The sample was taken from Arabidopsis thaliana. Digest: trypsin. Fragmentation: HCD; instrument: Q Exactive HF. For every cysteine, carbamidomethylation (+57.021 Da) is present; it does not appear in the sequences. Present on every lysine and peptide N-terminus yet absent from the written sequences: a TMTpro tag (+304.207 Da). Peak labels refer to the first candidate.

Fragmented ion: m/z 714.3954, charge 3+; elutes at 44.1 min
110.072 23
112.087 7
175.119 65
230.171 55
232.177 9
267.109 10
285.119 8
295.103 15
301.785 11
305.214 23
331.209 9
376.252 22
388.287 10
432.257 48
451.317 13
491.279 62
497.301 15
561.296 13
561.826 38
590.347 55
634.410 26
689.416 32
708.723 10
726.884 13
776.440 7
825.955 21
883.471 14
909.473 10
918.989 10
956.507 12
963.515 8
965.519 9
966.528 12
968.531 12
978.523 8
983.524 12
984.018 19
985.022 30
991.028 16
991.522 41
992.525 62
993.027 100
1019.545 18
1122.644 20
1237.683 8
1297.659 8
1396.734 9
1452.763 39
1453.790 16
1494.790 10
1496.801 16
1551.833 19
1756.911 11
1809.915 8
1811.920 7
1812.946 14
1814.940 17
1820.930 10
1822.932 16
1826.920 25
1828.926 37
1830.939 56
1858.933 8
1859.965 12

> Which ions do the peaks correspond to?
112.087 = imm R-NH3 | 175.119 = y1 | 305.214 = tag ion | 376.252 = b1 | 432.257 = y4 | 491.279 = b2 | 497.301 = y6^2+ | 561.296 = y5 | 561.826 = y7^2+ | 590.347 = b3 | 689.416 = b4 | 708.723 = parent-NH3^3+ | 726.884 = y10^2+ | 825.955 = y12^2+ | 883.471 = y13^2+ | 1122.644 = y7 | 1237.683 = y8 | 1452.763 = y10 | 1551.833 = y11

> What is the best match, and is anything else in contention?
ADVVSQDEKESGLR [99%]

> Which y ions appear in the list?
y1, y4, y5, y6, y7, y8, y10, y11, y12 and y13.